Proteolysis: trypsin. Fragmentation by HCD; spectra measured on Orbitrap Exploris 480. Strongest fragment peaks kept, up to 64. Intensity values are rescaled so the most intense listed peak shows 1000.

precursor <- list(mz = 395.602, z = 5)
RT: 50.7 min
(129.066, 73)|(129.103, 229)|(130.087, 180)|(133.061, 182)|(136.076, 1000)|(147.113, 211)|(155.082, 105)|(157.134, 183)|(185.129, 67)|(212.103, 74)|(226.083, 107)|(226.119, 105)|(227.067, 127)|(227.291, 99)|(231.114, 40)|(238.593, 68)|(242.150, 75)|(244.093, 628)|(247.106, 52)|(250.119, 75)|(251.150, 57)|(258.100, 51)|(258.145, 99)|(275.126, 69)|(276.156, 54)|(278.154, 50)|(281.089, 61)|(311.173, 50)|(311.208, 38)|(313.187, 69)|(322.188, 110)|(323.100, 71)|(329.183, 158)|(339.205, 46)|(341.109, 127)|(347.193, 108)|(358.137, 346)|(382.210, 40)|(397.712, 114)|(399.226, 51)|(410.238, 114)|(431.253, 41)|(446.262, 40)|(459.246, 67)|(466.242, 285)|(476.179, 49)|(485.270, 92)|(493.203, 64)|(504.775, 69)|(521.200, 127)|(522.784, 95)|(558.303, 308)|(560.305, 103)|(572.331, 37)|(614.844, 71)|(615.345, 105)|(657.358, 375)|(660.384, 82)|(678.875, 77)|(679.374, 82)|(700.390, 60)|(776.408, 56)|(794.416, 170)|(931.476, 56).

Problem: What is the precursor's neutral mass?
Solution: Taking the proton mass 1.00728 off the m/z and then multiplying by 5 gives 1972.974 Da.

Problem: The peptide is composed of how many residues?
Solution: Peptide length = 18 residues.

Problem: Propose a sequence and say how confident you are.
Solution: DQNYPGAIAIHHPNVAEK (confidence 99%)

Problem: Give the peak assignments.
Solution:
129.07	internal-GA
129.10	y1-H2O
130.09	y1-NH3
136.08	imm Y
147.11	y1
155.08	internal-PG
157.13	internal-AI-CO
185.13	internal-AI
212.10	internal-PN
226.08	b2-H2O
226.12	internal-PGA
227.07	b2-NH3
242.15	internal-GAI
244.09	b2
251.15	internal-IH
258.15	y2-H2O
275.13	internal-HH
276.16	y2
311.17	internal-PNV
313.19	internal-GAIA
322.19	internal-AIH
329.18	y6++
339.21	internal-PGAI
341.11	b3-NH3
347.19	y3
358.14	b3
382.21	internal-PNVA
397.71	y7++
410.24	internal-PGAIA
446.26	y4
459.25	internal-AIHH
466.24	y8++
485.27	y14+++
493.20	a4
521.20	b4
522.78	y9++
558.30	y10++
560.31	y5
614.84	y11++
615.35	y11++ isotope
657.36	y6
678.88	y13++
679.37	y13++ isotope
776.41	y7-H2O
794.42	y7
931.48	y8

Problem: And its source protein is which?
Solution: Protease 1 (P15636, Achromobacter lyticus), residues 343 to 360.